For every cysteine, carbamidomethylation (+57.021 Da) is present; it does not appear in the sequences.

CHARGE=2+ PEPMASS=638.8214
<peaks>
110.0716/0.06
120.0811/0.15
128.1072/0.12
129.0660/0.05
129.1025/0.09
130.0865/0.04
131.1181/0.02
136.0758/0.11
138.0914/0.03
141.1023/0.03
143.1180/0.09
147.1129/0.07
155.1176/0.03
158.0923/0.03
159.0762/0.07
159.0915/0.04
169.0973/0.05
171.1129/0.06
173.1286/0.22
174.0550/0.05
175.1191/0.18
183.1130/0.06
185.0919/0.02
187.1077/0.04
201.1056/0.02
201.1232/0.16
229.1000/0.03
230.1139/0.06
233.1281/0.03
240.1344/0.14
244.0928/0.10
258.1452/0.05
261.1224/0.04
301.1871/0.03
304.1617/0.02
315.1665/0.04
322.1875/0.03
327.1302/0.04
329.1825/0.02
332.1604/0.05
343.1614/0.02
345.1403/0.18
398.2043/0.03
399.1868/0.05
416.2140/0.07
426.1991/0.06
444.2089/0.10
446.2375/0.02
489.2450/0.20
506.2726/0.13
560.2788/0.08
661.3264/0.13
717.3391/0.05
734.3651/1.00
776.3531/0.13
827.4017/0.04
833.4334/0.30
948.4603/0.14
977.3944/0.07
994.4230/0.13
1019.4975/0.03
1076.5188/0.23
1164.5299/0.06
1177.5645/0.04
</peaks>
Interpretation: VTGADVPMPYAR [99%]
Modified residues: none
Explained intensity: 68%
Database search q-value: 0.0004
Measured neutral mass: 1275.628 Da
Order not shown by the fragments: P7-M8, P9-A11
What each peak is: int. GA at 129.0660; Imm-Y at 136.0758; y1-NH3 at 158.0923; int. TG at 159.0762; a2 at 173.1286; y1 at 175.1191; b2-H2O at 183.1130; int. PM-CO at 201.1056; b2 at 201.1232; int. PM at 229.1000; int. TGA at 230.1139; int. PY-CO at 233.1281; b3-H2O at 240.1344; int. GAD at 244.0928; b3 at 258.1452; int. PY at 261.1224; a4 at 301.1871; b4 at 329.1825; int. PYA at 332.1604; int. GADV at 343.1614; int. TGAD at 345.1403; a5 at 416.2140; b5-H2O at 426.1991; b5 at 444.2089; y4-NH3 at 489.2450; y4 at 506.2726; y6-NH3 at 717.3391; y6 at 734.3651; y7 at 833.4334; y8 at 948.4603; y9 at 1019.4975; y10 at 1076.5188; y11 at 1177.5645

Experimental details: The study's record names Spodoptera frugiperda and Trichoplusia ni. Sample conditions: strain: Sf21; material: cells; extract: tryptic peptides, high pH reversed-phase prefractionated; method: MaxQuant Andromeda peak list, HCD FTMS. Cleaved with trypsin. Multiply charged fragments may be listed at their singly charged m/z, since the data were charge-deconvoluted.